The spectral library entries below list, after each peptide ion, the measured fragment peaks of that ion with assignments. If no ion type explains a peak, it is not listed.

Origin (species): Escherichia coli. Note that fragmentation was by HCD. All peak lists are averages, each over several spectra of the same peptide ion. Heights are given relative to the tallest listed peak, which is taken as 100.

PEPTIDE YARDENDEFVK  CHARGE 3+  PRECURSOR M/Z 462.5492
```
993.392 (4) = b8
976.367 (2) = b8-17
864.347 (5) = b7
847.318 (3) = b7-17
751.358 (2) = y6
749.317 (3) = b6
732.297 (2) = b6-17
637.319 (7) = y5
635.279 (8) = b5
618.258 (3) = b5-17
611.790 (19) = y10^2
607.286 (4) = a5
603.276 (12) = y10-17^2
602.780 (2) = y10-18^2
576.271 (4) = y9^2
567.759 (2) = y9-17^2
522.293 (7) = y4
506.239 (5) = b4
504.282 (5) = y4-18
489.214 (2) = b4-17
472.213 (4) = internal-ARDE
432.678 (2) = b7^2
393.250 (9) = y3
392.143 (3) = internal-DEF
343.172 (5) = internal-ARD
277.119 (3) = internal-EF
259.109 (2) = internal-EF-18
253.622 (2) = b4^2
249.124 (2) = internal-EF-28
246.181 (14) = y2
245.076 (5) = internal-DE
235.108 (3) = b2
228.171 (2) = y2-18
217.082 (2) = internal-DE-28
207.113 (9) = a2
197.128 (3) = y3^2
147.113 (33) = y1
136.076 (100) = immonium Y
130.087 (21) = y1-17
129.102 (23) = y1-18
120.081 (28) = immonium F
102.055 (7) = immonium E
```
Conf.: 99%

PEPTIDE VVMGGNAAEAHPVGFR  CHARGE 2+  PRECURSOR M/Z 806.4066
```
1413.651 (57) = y14
1282.602 (48) = y13
1054.539 (49) = y10
983.490 (49) = y9
912.455 (48) = y8
712.379 (44) = y6
707.835 (54) = y14^2 isotope
707.330 (54) = y14^2
575.324 (100) = y5
199.141 (93) = b2
175.117 (76) = y1
171.147 (85) = a2
129.110 (41) = immonium R
120.080 (56) = immonium F
```
Conf.: 99%

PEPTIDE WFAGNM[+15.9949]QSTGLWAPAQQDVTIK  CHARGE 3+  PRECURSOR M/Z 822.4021
```
1096.453 (8) = b10
1070.580 (19) = y10
999.549 (66) = y9
902.495 (10) = y8
851.355 (4) = b7
831.458 (9) = y7
703.400 (7) = y6
540.239 (18) = internal-PAQQD
500.281 (37) = y9^2
471.226 (3) = internal-QQDV
460.313 (8) = y4
425.215 (15) = internal-PAQQ
405.191 (5) = b3
361.244 (8) = y3
334.152 (8) = b2
306.161 (11) = a2
297.155 (15) = internal-PAQ
260.197 (4) = y2
243.109 (25) = internal-AGN
159.092 (100) = immonium W
147.113 (18) = y1
130.087 (7) = y1-17
129.102 (14) = y1-18
120.081 (11) = immonium F
```
Conf.: 98%

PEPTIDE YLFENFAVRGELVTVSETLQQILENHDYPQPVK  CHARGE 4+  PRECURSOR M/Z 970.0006
```
1708.872 (17) = y14
1692.881 (41) = y14-17 isotope
1691.859 (24) = y14-17
1580.807 (31) = y13
1563.776 (17) = y13-17
1538.800 (26) = b13
1452.749 (37) = y12
1439.732 (31) = b12
1435.738 (30) = y12-17
1339.671 (74) = y11
1327.658 (39) = b11 isotope
1326.654 (38) = b11
1226.583 (48) = y10
1219.625 (14) = y21^2
1200.953 (54) = y31^3
1170.107 (41) = y20^2
1151.931 (22) = y30^3
1119.579 (28) = y19^2
1108.915 (18) = y29^3
1097.541 (40) = y9
1070.041 (75) = y18^2
1061.522 (20) = y18-17^2
1026.525 (23) = y17^2
983.497 (26) = y8
965.505 (13) = prec-18^4
962.001 (31) = y16^2
911.479 (22) = y15^2
854.937 (17) = y14^2
846.433 (43) = y7
811.421 (19) = b14-18^2
731.411 (50) = y6
720.371 (21) = b12^2
670.333 (16) = y11^2
663.828 (29) = b11^2
568.349 (60) = y5
424.223 (17) = b3
344.184 (27) = internal-ETL
343.235 (84) = y3
277.155 (100) = b2
277.120 (18) = internal-FE
```
Conf.: 99%

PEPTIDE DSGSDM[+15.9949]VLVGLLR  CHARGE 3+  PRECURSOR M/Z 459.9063
```
769.529 (56) = y7
670.462 (100) = y6
557.378 (51) = y5
462.148 (12) = b5
444.137 (13) = b5-18
401.289 (6) = y3
347.120 (12) = b4
329.110 (11) = b4-18
288.203 (13) = y2
271.177 (12) = y2-17
260.088 (18) = b3
242.077 (37) = b3-18
203.067 (28) = b2
185.056 (28) = b2-18
175.119 (58) = y1
175.072 (32) = a2
171.113 (10) = internal-GL
158.093 (10) = y1-17
143.118 (8) = internal-GL-28
112.087 (6) = immonium R-17
104.053 (9) = immonium M
```
Conf.: 99%

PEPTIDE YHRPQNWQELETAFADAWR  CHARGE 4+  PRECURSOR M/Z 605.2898
```
1239.573 (12) = b9
937.458 (17) = y8
836.407 (19) = y7
783.371 (11) = b12-17^2
765.374 (100) = y6
676.834 (14) = b10^2
620.294 (39) = b9^2
618.305 (98) = y5
555.768 (17) = b8^2
547.266 (87) = y4
457.234 (22) = b3
432.239 (73) = y3
361.200 (13) = y2
344.176 (12) = y2-17
301.132 (24) = b2
226.120 (10) = internal-PQ
175.120 (50) = y1
173.093 (12) = internal-TA
```
Conf.: 99%